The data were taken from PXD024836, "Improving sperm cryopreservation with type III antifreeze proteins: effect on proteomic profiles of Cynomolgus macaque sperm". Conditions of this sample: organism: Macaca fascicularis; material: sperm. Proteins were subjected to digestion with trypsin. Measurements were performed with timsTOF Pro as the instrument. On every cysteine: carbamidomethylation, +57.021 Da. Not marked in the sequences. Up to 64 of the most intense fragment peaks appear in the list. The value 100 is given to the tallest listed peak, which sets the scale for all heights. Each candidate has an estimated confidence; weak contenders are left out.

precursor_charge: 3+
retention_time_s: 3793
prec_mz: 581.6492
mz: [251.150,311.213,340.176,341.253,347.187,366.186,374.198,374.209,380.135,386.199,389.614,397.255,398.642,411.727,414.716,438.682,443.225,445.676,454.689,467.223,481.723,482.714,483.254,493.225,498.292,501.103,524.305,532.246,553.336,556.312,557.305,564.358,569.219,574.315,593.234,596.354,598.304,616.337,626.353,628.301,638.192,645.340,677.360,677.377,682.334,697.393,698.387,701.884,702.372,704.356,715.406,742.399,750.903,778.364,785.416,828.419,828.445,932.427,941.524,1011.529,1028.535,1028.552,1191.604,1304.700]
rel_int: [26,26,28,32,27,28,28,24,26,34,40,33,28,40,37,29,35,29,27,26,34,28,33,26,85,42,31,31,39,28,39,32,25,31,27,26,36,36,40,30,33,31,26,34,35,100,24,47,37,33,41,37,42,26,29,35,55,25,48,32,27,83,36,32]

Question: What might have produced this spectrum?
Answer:
1) IEVPLYSLMAQTHLK, secure

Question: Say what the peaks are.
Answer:
* 697.393 = y6
* 1028.552 = y9
* 828.445 = y7
* 941.524 = y8
* 750.903 = y13^2+
* 715.406 = b6
* 626.353 = y5
* 414.716 = y7^2+
* 742.399 = b13^2+
* 1191.604 = y10
* 397.255 = y3
* 1011.529 = y9-17
* 1304.700 = y11
* 374.209 = int PLY

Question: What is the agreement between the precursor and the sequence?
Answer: Theoretical m/z 581.6552; mass error -10.3 ppm.

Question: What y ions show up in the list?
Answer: y3, y5, y6, y7, y8, y9, y10, y11 and y13.

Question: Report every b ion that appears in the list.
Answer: b6 and b13.

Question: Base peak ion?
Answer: That's y6 at m/z 697.393, in other words the last 6 residues (AQTHLK), charge 1+.